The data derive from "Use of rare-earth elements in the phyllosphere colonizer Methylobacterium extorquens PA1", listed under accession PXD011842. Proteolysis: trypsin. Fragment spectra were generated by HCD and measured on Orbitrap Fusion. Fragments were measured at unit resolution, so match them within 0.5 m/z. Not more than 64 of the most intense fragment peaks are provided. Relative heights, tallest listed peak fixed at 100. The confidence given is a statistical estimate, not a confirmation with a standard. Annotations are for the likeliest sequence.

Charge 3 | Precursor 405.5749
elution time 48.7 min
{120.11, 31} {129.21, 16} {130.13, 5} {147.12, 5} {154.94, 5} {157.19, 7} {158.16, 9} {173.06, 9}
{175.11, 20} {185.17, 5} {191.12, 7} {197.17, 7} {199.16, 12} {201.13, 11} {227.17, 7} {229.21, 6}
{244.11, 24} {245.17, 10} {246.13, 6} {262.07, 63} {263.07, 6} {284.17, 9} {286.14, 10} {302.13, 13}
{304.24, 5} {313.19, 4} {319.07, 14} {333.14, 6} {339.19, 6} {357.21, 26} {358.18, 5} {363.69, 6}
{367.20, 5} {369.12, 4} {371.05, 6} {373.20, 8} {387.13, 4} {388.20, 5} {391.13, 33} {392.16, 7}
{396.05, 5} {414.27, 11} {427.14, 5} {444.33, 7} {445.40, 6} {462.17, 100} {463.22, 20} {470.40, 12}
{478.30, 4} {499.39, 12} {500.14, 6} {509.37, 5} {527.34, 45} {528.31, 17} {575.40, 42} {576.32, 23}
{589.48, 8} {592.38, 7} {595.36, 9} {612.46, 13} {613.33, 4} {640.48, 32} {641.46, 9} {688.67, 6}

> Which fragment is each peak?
{"175.11": "y1", "244.11": "b2", "262.07": "y2", "339.19": "b3-H2O", "357.21": "b3", "358.18": "b3 13C", "373.20": "y3-H2O", "391.13": "y3", "392.16": "y3 13C", "414.27": "b4", "462.17": "y4", "463.22": "y4 13C", "527.34": "b5", "528.31": "b5 13C", "575.40": "y5", "640.48": "b6", "641.46": "b6 13C"}

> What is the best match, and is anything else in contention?
KDLGILLAESR
Confidence in the match: 99%
Other possibilities: none found

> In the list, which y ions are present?
y1, y2, y3, y4 and y5.

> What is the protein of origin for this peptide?
Putative 2-hydroxy-3-oxopropionate reductase (TK0001_3150, A0A2N9AR35), residues 240 to 250; it is shared, with other genes numbering 1.